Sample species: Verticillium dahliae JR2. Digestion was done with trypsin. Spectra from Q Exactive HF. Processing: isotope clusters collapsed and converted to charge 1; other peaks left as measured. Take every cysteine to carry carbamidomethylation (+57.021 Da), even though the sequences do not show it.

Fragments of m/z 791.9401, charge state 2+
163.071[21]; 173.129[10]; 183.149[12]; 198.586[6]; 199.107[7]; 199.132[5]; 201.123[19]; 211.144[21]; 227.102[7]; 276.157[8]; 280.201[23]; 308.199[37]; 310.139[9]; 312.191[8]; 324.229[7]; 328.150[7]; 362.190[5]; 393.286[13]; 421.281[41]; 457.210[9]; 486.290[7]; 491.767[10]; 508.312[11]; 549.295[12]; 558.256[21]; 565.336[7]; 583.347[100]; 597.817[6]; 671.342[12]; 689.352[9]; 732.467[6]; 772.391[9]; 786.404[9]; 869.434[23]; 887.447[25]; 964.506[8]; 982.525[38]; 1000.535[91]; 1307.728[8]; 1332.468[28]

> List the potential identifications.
{"TPIPETFTLPPILSG": "99%"}

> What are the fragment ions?
163.071 -> y2; 276.157 -> y3; 486.290 -> y5; 583.347 -> y6; 199.107 -> b2; 312.191 -> b3; 786.404 -> b7; 887.447 -> b8; 1000.535 -> b9; 1307.728 -> b12; 565.336 -> y6-H2O; 869.434 -> b8-H2O; 982.525 -> b9-H2O; 173.129 -> int LS-CO; 183.149 -> int PI-CO; 201.123 -> int LS; 211.144 -> int PI; 227.102 -> int PE; 308.199 -> int PIP; 310.139 -> int PET-H2O; 324.229 -> int PIL; 328.150 -> int PET; 421.281 -> int LPPI; 508.312 -> int PPILS; 689.352 -> int PETFTL

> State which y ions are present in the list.
y2, y3, y5 and y6.